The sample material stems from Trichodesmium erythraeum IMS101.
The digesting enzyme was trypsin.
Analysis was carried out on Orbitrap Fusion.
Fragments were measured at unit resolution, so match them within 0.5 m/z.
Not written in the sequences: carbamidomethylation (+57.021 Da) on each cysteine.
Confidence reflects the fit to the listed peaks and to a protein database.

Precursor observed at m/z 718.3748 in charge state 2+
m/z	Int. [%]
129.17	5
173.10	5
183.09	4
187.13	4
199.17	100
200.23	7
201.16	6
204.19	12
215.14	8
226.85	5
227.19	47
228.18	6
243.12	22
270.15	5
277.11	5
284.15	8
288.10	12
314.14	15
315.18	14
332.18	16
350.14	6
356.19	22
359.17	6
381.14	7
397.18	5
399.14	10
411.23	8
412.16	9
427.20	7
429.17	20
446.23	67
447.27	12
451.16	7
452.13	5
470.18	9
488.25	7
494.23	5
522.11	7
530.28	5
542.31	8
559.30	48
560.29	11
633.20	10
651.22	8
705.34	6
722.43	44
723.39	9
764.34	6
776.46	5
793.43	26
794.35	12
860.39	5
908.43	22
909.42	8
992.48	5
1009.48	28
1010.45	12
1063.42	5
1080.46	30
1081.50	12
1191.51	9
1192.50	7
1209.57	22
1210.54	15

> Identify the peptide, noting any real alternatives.
ILEATDAYINQGK
Estimated confidence: 99%

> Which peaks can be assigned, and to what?
204.19,y2+
332.18,y3+
446.23,y4+
559.30,y5+
722.43,y6+
793.43,y7+
397.18,y7++
908.43,y8+
1009.48,y9+
1080.46,y10+
1209.57,y11+
227.19,b2+
356.19,b3+
427.20,b4+
129.17,y1-H2O+
187.13,y2-NH3+
314.14,y3-H2O+
429.17,y4-NH3+
542.31,y5-NH3+
705.34,y6-NH3+
776.46,y7-NH3+
992.48,y9-NH3+
1063.42,y10-NH3+
1191.51,y11-H2O+
860.39,b8-NH3+
199.17,a2+
447.27,y4+ M+1
560.29,y5+ M+1
723.39,y6+ M+1
794.35,y7+ M+1
909.42,y8+ M+1
1010.45,y9+ M+1
1081.50,y10+ M+1
1210.54,y11+ M+1

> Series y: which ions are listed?
y2, y3, y4, y5, y6, y7, y8, y9, y10 and y11.

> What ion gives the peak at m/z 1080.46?
m/z 1080.46 is identified as y10+, representing the last 10 residues (ATDAYINQGK), charge 1+.

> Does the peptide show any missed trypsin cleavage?
The peptide contains none.

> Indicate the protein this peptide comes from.
Patatin (Tery_1796, Q114L9), residues 313 to 325.